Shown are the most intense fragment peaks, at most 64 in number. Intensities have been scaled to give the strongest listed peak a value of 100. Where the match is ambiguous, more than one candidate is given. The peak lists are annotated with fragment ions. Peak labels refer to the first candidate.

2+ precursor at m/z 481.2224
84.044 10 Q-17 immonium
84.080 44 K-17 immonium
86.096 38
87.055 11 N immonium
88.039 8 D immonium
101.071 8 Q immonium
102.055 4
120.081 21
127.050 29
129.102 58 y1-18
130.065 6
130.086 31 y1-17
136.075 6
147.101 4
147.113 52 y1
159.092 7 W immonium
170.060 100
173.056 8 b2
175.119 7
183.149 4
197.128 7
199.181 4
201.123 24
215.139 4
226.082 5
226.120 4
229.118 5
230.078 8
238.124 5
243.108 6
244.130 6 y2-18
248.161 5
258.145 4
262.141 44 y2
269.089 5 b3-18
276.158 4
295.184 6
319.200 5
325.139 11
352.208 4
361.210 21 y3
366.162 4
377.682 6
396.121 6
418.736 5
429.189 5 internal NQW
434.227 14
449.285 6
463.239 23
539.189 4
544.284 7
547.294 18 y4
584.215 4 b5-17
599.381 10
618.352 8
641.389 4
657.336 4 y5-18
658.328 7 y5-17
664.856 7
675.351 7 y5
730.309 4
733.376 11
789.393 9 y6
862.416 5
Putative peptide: GDNQWVDK (prob. 99%)
Mods: none | Precursor error: +0.1 ppm | Explained intensity: 45% | Cleavages seen: 6 of 7 | Source protein: Elongation factor Tu (KIW84_053455, A0A9D4WT90) | Position in protein: 270-277 | Observed mass: 960.430 Da

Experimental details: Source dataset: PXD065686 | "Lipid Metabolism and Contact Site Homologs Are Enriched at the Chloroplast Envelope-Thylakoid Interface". The material is from Lathyrus oleraceus. The sample: material: chloroplast membrane fraction; extract: sucrose gradient membrane fraction, in-gel tryptic digest. Digest: trypsin. Instrument: Orbitrap Eclipse.